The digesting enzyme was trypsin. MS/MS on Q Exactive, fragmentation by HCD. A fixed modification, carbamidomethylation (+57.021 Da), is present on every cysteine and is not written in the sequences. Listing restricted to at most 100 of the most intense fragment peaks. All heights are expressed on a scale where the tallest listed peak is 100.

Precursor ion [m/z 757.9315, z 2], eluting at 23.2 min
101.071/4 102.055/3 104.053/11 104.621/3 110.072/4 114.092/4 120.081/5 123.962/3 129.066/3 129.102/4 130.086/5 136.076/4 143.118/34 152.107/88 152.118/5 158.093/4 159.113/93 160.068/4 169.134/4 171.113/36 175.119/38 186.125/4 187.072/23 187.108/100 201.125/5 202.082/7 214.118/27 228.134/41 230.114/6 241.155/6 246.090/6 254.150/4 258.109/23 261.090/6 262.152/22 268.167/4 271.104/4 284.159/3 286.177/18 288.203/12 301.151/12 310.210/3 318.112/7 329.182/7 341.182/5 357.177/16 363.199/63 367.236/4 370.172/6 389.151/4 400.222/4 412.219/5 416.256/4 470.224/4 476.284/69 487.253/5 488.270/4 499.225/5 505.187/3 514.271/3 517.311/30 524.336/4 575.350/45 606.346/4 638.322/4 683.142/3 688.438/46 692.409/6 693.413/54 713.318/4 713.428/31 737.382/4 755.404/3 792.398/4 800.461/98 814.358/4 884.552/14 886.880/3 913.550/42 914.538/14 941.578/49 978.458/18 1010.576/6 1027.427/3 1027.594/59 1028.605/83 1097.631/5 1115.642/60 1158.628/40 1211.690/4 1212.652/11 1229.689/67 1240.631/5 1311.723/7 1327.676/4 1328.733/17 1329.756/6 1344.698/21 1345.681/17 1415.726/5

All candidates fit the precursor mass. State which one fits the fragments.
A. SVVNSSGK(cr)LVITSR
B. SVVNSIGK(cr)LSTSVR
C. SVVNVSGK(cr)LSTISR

Candidate A: SVVNSSGK(cr)LVITSR. Tally of matched b and y ions: 15 for A, 9 for B and 9 for C.

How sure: high
Assigned peaks: 187.11 -> b2; 159.11 -> a2; 1028.61 -> y9; 476.28 -> y4; 1229.69 -> y11; 363.20 -> y3; 1115.64 -> y10; 941.58 -> y8; 688.44 -> y6; 575.35 -> y5; 175.12 -> y1; 214.12 -> int. VN; 262.15 -> y2; 286.18 -> b3; 884.55 -> y7; 301.15 -> int. VNS; 1212.65 -> y11-NH3; 202.08 -> int. NS; 1311.72 -> y12-NH3; 487.25 -> b5; 1097.63 -> y10-H2O; 341.18 -> int. SGK(cr); 470.22 -> b5-NH3; 186.13 -> int. VN-CO; 606.35 -> y11-H2O++; 400.22 -> b4; 1211.69 -> y11-H2O; 268.17 -> b3-H2O; 254.15 -> int. GK(cr); 158.09 -> y1-NH3; 367.24 -> int. GK(cr)L